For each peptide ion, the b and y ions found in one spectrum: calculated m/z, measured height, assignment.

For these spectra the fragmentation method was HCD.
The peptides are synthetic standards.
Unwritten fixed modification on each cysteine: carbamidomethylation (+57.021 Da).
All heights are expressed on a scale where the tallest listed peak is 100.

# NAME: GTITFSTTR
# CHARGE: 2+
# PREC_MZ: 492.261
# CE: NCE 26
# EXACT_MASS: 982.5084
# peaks
(712.362, 100.0) y6+
(611.315, 65.0) y5+
(464.246, 38.0) y4+
(825.446, 19.0) y7+
(373.208, 11.0) b4+
(159.076, 7.0) b2+
(377.214, 6.0) y3+
(413.227, 5.0) y7++
(272.160, 3.0) b3+
(175.119, 2.0) y1+
(276.167, 2.0) y2+
(356.685, 2.0) y6++

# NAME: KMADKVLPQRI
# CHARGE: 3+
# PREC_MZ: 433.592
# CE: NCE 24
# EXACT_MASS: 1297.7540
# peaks
(513.314, 100.0) y4+
(585.837, 45.0) y10++
(393.731, 25.0) b7++
(257.161, 21.0) y4++
(626.398, 21.0) y5+
(520.317, 18.0) y9++
(574.302, 11.0) b5+
(313.703, 8.0) y5++
(673.370, 7.0) b6+
(337.189, 6.0) b6++
(446.207, 6.0) b4+
(725.467, 4.0) y6+
(786.454, 4.0) b7+
(416.262, 3.0) y3+
(427.285, 3.0) y7++
(484.798, 2.0) y8++
(260.143, 1.0) b2+

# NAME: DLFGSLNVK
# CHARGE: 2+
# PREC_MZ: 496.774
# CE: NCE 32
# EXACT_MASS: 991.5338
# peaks
(764.430, 100.0) y7+
(617.362, 95.0) y6+
(229.118, 41.0) b2+
(560.340, 17.0) y5+
(360.224, 14.0) y3+
(382.719, 13.0) y7++
(147.113, 7.0) y1+
(246.181, 6.0) y2+
(473.308, 6.0) y4+

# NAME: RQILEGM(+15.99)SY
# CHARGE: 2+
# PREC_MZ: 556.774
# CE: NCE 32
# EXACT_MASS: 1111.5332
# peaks
(697.399, 100.0) b6+
(182.081, 76.0) y1+
(269.113, 72.0) y2+
(640.378, 70.0) b5+
(844.435, 62.0) b7+
(511.335, 51.0) b4+
(398.251, 29.0) b3+
(931.467, 22.0) b8+
(349.203, 11.0) b6++
(285.167, 9.0) b2+
(320.692, 8.0) b5++
(416.149, 4.0) y3+
(256.171, 3.0) b4++
(422.721, 3.0) b7++
(466.237, 1.0) b8++
(473.170, 1.0) y4+
(602.213, 1.0) y5+
(715.297, 1.0) y6+

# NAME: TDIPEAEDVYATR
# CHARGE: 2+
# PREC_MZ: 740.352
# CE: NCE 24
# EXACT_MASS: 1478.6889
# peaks
(575.772, 100.0) y10++
(1150.537, 26.0) y10+
(632.314, 10.0) y11++
(217.082, 8.0) b2+
(330.166, 8.0) b3+
(924.442, 5.0) y8+
(510.267, 3.0) y4+
(853.405, 3.0) y7+
(1053.485, 3.0) y9+
(347.204, 2.0) y3+
(609.336, 2.0) y5+
(724.362, 2.0) y6+

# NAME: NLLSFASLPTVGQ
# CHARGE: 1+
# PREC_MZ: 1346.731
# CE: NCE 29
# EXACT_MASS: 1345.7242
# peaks
(501.267, 100.0) y5+
(614.351, 14.0) y6+
(646.356, 12.0) b6+
(341.218, 11.0) b3+
(733.388, 11.0) b7+
(303.166, 8.0) y3+
(846.472, 8.0) b8+
(428.250, 7.0) b4+
(575.319, 6.0) b5+
(228.134, 5.0) b2+
(204.098, 3.0) y2+
(147.076, 2.0) y1+
(404.214, 2.0) y4+
(701.383, 2.0) y7+
(772.420, 1.0) y8+

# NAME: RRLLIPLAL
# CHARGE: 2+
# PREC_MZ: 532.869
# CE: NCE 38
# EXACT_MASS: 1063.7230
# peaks
(375.261, 100.0) b6++
(431.803, 76.0) b7++
(467.321, 34.0) b8++
(326.734, 30.0) b5++
(652.462, 28.0) b5+
(203.139, 24.0) y2+
(132.102, 19.0) y1+
(413.276, 17.0) y4+
(270.192, 15.0) b4++
(539.378, 10.0) b4+
(862.599, 9.0) b7+
(749.514, 4.0) b6+
(316.223, 3.0) y3+
(313.210, 2.0) b2+
(426.294, 2.0) b3+
(933.636, 2.0) b8+
(526.360, 1.0) y5+
(908.629, 1.0) y8+